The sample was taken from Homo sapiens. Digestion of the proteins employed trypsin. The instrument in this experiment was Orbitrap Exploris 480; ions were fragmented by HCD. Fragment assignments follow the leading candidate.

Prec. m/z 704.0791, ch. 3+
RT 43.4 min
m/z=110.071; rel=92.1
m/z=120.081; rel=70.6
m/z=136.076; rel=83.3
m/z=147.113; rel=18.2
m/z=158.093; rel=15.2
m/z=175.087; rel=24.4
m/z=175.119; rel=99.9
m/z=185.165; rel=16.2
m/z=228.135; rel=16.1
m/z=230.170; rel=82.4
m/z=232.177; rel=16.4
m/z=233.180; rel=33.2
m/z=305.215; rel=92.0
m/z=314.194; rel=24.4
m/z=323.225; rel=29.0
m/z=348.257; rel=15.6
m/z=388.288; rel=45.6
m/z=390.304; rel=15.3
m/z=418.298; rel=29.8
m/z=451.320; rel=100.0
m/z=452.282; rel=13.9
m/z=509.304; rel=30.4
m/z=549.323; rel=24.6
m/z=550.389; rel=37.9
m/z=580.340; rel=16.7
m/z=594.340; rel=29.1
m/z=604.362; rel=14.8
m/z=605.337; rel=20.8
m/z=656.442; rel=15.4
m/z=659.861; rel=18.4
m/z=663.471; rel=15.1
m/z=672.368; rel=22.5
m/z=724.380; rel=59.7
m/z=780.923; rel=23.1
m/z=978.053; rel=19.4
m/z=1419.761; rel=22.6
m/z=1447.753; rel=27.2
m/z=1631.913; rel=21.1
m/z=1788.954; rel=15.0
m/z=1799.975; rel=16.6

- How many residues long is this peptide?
  12 residues long.

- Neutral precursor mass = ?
  Neutral mass: 2109.215 Da; formula: (m/z − 1.00728) × 3.

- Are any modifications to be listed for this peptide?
  Yes, the peptide carries a TMTpro tag on the N-terminus and a TMTpro tag on K12.

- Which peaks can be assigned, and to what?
  451.320 -> y1, 550.389 -> y2, 663.471 -> y3, 418.298 -> b1, 594.340 -> b7^2, 659.861 -> b8^2, 1447.753 -> b9, 724.380 -> b9^2, 780.923 -> b10^2, 656.442 -> b3-NH3, 390.304 -> a1, 1419.761 -> a9, 305.215 -> tag ion

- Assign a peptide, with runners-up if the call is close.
  [TMTpro]-LRVQEQEMELVK[TMTpro] [0.99]

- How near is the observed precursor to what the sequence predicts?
  The deviation from the calculated m/z of 704.0777 is +2.0 ppm.

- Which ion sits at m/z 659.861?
  For m/z 659.861, the assignment is b8^2: the first 8 residues (LRVQEQEM), charge 2+.

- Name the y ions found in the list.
  y1, y2 and y3.